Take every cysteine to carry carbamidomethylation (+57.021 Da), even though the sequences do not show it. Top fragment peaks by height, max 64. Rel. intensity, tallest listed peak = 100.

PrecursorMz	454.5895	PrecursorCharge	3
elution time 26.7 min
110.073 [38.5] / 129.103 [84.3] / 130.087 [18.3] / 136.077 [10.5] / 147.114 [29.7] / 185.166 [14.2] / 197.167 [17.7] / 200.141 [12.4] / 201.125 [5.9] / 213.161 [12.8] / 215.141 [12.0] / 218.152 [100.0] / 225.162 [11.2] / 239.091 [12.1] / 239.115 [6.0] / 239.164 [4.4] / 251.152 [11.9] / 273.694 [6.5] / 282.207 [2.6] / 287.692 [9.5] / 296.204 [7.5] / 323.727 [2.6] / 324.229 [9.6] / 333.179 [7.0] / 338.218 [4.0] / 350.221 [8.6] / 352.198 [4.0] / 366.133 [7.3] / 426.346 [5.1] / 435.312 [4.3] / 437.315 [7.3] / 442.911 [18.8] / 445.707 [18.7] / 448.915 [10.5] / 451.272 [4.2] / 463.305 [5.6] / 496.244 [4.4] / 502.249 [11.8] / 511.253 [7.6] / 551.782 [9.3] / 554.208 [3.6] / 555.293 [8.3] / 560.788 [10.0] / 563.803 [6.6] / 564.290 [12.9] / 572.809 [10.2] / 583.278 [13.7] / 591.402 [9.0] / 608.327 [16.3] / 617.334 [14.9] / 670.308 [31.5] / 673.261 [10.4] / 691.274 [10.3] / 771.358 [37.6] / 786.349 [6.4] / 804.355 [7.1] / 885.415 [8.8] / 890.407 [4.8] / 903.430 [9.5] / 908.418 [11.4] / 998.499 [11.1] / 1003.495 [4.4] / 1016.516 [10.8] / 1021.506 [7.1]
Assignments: 218.152 y2 | 129.103 y1-H2O | 110.073 H immonium | 771.358 y7 | 670.308 y6 | 147.114 y1 | 445.707 y8-H2O²⁺ | 130.087 y1-NH3 | 608.327 b11²⁺ | 617.334 y11²⁺ | 185.166 int. LV-CO | 583.278 y5 | 564.290 b10-NH3²⁺ | 213.161 int. LV | 200.141 y2-H2O | 251.152 int. LH | 502.249 y9-H2O²⁺ | 908.418 y8 | 225.162 b2-NH3 | 136.077 Y immonium | 448.915 precursor-NH3³⁺ | 572.809 b10²⁺ | 560.788 y10²⁺ | 324.229 b3-NH3 | 287.692 b5-NH3²⁺ | 551.782 y10-H2O²⁺ | 591.402 b5 | 350.221 int. VLH | 511.253 y9²⁺ | 296.204 b5²⁺ | 366.133 int. SYD | 437.315 b4-NH3 | 1021.506 y9 | 333.179 y3 | 563.803 b10-H2O²⁺ | 239.115 int. HT | 201.125 y2-NH3 | 463.305 int. LVLH | 890.407 y8-H2O | 496.244 y4 | 1003.495 y9-H2O | 451.272 int. VLHT | 352.198 int. LHT | 338.218 b6-NH3²⁺
Possible identities:
- KLVLHTSSYDAK: very high, 99%
Intensity explained: 80%
Cleavages seen: 11 of 11
Taxon: Homo sapiens
Order taken from the database: none

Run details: The sample comes from Homo sapiens. The experiment used HCD for fragmentation.